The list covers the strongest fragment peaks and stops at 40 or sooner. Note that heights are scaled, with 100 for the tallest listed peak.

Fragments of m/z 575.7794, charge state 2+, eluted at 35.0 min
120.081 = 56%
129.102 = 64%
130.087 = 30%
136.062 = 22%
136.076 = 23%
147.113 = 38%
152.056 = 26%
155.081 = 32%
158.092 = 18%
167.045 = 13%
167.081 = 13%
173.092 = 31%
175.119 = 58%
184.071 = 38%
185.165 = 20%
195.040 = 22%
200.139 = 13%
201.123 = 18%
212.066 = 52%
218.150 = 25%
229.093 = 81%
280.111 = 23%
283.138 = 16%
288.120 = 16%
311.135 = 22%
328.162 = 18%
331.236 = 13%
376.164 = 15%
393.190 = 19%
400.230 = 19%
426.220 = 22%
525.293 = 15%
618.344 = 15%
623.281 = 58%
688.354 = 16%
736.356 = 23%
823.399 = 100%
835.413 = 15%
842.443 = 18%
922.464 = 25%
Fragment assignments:
mz,ion
175.119,y1
393.190,y3
623.281,y5
823.399,y7
922.464,y8
229.093,b2
328.162,b3
158.092,y1-NH3
376.164,y3-NH3
212.066,b2-NH3
311.135,b3-NH3
201.123,internal SI
Best hit: NNVSITEMSR (confidence 0.99)
Molecular formula: C45H79N15O18S; Error: -0.5 ppm; Explained intensity: 41%; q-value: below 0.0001; From protein: Dimethyl sulfoxide reductase chain A (dmsA, B4EZ02); Location: 8-17; Species: Proteus mirabilis; Observed mass: 1149.544 Da; Stretches of unproven order: S4-I5, T6-E7, M8-S9

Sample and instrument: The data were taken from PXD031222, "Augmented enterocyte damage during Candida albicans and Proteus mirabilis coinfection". The study's record names Candida albicans and Proteus mirabilis HI4320. Sample conditions: strain: HI4320; medium: KBM cell culture medium; treatment: none (unconditioned medium); time: 5 h. The peptides result from digestion with trypsin. The instrument used was Q Exactive HF.